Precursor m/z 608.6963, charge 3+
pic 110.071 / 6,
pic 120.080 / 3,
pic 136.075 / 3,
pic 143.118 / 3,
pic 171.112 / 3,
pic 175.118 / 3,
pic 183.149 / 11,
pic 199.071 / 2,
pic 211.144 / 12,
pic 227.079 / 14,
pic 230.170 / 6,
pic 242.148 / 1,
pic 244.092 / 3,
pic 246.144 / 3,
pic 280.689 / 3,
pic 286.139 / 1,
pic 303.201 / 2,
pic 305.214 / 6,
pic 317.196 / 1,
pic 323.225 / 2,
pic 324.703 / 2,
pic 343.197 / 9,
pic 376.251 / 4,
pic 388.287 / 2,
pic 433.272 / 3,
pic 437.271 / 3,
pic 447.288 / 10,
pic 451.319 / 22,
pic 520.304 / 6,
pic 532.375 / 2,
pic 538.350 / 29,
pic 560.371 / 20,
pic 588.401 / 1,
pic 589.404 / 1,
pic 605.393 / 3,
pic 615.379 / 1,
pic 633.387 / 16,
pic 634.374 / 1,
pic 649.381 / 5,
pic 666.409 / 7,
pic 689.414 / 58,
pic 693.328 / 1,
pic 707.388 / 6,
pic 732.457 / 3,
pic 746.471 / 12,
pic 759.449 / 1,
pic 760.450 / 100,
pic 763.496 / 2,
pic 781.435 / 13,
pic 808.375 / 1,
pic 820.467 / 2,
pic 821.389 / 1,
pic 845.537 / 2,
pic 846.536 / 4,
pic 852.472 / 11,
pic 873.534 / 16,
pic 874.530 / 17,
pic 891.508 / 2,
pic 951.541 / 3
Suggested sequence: [TMTpro]-AALEAIVADQSK[TMTpro] (prob. 99%)
PTMs: a TMTpro tag on the N-terminus and a TMTpro tag on K12 | Formula: C68[13C]14H140N16[15N]4O25 | Matched intensity: 70% | Backbone bonds with an ion: 11 of 11 | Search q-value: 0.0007 | Neutral mass: 1823.067 Da
Interpreted peaks:
143.118: int. VA-CO
171.112: int. VA
244.092: int. DQ
286.139: int. VAD
305.214: cleaved tag
324.703: y3-H2O++
376.251: b1+
447.288: b2+
451.319: y1+
532.375: a3+
538.350: y2+
560.371: b3+
649.381: y3-NH3+
666.409: y3+
689.414: b4+
732.457: a5+
760.450: b5+
781.435: y4+
845.537: a6+
852.472: y5+
873.534: b6+
874.530: b6+ isotope
951.541: y6+

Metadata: Digested with trypsin. Mass spectrometer used: Orbitrap Exploris 480. Processing: isotope clusters collapsed and converted to charge 1; other peaks left as measured.